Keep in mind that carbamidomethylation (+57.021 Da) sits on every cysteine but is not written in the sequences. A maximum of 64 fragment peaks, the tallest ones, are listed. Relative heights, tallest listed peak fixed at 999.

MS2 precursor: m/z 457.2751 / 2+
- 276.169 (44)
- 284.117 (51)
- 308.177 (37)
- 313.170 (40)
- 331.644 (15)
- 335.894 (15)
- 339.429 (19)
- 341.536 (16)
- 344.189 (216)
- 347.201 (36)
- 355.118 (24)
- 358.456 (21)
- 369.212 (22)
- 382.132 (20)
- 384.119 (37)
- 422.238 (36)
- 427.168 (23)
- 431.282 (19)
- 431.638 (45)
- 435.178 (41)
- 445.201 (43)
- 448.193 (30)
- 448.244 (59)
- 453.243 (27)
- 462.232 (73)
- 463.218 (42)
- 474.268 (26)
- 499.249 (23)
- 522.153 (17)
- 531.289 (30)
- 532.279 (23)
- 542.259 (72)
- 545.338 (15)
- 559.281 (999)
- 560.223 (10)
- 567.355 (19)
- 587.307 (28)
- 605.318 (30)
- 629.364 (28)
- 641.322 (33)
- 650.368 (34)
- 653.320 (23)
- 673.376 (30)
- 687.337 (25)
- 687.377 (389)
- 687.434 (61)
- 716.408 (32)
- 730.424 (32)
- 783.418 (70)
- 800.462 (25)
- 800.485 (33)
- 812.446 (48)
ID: IIKPDATR [very strong, 99%]
Elemental formula: C40H72N12O12 | Theoretical neutral mass: 912.5393 Da | Matched intensity: 60% | Cleavages seen: 6 of 7 | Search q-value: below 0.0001 | Species: Caulobacter vibrioides | Observed mass: 912.536 Da | Peptide ends: one end was not made by the enzyme | Residues whose order the peaks leave open: T7-R8
Ion assignments: {"559.281": "y5", "687.377": "y6", "344.189": "y6^2+", "462.232": "y4", "542.259": "y5-NH3", "276.169": "y2", "445.201": "y4-NH3", "347.201": "y3", "800.462": "y7", "567.355": "b5"}

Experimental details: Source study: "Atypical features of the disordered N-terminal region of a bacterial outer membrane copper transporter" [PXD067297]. The sample was obtained from Caulobacter vibrioides NA1000. Recorded for this sample: strain: NA1000; medium: PYE. Protein cleavage by trypsin. Recorded on timsTOF Pro.